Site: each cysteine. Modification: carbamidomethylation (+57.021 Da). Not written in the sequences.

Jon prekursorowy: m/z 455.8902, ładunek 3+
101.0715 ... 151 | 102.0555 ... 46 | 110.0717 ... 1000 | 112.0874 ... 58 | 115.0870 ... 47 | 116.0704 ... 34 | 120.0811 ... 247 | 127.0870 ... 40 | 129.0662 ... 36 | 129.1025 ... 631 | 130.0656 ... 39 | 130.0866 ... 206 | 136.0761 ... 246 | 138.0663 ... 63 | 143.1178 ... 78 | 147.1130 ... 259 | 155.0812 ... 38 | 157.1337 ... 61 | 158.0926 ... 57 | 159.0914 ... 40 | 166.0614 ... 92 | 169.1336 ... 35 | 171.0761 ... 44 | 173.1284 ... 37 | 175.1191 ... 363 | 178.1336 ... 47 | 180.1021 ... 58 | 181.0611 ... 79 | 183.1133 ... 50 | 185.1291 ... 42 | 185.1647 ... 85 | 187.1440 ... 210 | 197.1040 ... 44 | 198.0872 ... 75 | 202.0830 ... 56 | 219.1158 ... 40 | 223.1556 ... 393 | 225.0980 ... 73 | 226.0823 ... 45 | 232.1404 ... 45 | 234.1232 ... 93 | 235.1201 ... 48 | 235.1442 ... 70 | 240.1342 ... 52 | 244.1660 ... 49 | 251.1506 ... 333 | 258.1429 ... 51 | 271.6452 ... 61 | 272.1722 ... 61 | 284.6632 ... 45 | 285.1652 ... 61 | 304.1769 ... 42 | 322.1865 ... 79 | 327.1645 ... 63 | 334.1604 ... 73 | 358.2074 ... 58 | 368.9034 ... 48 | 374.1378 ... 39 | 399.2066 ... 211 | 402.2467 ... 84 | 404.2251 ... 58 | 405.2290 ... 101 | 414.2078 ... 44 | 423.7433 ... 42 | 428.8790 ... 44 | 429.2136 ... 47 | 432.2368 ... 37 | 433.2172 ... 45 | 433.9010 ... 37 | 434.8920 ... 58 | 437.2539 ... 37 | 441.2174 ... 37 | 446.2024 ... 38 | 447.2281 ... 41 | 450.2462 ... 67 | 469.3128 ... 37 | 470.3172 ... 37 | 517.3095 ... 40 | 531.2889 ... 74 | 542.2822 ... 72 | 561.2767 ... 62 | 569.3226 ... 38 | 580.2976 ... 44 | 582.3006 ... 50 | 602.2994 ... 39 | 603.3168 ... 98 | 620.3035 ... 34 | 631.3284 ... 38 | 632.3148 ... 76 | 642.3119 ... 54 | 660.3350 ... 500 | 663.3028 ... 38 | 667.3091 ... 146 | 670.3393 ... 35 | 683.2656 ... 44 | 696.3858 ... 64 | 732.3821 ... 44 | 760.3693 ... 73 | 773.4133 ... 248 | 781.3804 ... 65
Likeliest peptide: RFEQAQHM(ox)FR, 0.95
Source protein: Partitioning defective 3 homolog (PARD3, Q8TEW0)
Protein positions: 336-345
Observed mass: 1364.649 Da
What each peak is: 101.0715 -> immonium Q | 102.0555 -> immonium E | 110.0717 -> immonium H | 112.0874 -> immonium R-NH3 | 120.0811 -> immonium F | 158.0926 -> y1-NH3 | 175.1191 -> y1 | 304.1769 -> b2 | 322.1865 -> y2 | 405.2290 -> a3 | 433.2172 -> b3 | 542.2822 -> y4-CH4SO | 561.2767 -> b4 | 632.3148 -> b5 | 670.3393 -> y5-CH4SO | 732.3821 -> a6 | 760.3693 -> b6

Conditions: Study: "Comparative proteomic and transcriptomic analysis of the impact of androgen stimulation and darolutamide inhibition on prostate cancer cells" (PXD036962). Organism(s): Homo sapiens. Sample details: strain: VCaP; material: prostate cancer cell line. The sample was digested using trypsin. Note that the data were acquired on Q Exactive Plus with HCD fragmentation.